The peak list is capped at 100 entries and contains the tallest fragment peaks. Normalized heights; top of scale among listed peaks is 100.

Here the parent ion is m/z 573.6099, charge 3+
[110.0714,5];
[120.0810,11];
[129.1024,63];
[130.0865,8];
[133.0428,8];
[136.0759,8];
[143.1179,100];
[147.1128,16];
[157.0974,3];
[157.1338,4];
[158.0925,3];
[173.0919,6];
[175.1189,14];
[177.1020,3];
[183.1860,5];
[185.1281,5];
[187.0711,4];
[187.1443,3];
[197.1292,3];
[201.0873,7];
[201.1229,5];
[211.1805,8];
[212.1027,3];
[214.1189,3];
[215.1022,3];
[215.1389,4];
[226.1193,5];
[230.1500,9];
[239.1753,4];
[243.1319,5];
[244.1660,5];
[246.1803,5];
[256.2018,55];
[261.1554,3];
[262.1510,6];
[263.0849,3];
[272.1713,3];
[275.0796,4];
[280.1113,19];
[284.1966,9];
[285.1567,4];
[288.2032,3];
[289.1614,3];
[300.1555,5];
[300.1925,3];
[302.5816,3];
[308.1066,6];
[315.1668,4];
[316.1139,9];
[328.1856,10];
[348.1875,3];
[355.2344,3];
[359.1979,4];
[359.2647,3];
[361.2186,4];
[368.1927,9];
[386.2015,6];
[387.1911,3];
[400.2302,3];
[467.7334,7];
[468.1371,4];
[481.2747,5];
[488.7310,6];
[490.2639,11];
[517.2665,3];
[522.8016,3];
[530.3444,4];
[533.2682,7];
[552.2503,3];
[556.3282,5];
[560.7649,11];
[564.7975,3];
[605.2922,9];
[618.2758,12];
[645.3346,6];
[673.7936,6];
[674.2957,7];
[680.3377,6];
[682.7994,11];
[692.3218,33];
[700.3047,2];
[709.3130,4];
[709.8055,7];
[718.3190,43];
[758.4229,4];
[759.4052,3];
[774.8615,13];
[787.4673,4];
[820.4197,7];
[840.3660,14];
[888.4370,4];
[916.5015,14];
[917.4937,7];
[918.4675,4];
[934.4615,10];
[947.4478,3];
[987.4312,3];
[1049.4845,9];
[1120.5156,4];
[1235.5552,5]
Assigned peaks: a1 (143.12), a2 (256.20), y13++ (718.32), y6 (692.32), y1 (175.12), y14++ (774.86), y11++ (618.28), y10++ (560.76), y4 (490.26), y12++ (682.80), y8 (934.46), y9 (1049.48), int(AED) (316.11), b2 (284.20), y5 (605.29), int(AE) (201.09), y8++ (467.73), y13-NH3++ (709.81), y12-H2O++ iso1 (674.30), y7 (820.42), int(AE-CO) (173.09), y12-H2O++ (673.79), y2 (262.15), y11 (1235.56), int(LA) (185.13), y3 (361.22), y10 (1120.52), int(DA) (187.07), y13-H2O++ (709.31), int(LA-CO) (157.13), y1-NH3 (158.09), b3 (355.23), y10-NH3++ (552.25)
Likeliest peptide: [+57.0215]-LLAEDADNKSDEVSR (85%); or none of these (15%)
Monoisotopic mass: 1717.8119 Da | Mass error: -2.3 ppm | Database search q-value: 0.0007 | Source protein: Tropomyosin (GEV33_007527, A0A482D3R9) | Residues: 153-167 | Precursor neutral mass: 1717.808 Da

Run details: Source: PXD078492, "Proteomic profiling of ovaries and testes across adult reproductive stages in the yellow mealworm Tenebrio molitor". Organism: Tenebrio molitor. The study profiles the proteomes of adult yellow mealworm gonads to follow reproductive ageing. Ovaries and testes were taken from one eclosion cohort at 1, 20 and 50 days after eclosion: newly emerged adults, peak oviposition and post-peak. Gonad proteins digested to peptides; EASY-nLC 1200 with C18 trap and 15 cm analytical column, 120-min gradient, Q Exactive HF, data-dependent acquisition. Conditions of this sample: material: ovary; time: 1 days post-eclosion. Enzymatic digestion was performed using trypsin. Instrument: Q Exactive HF, HCD.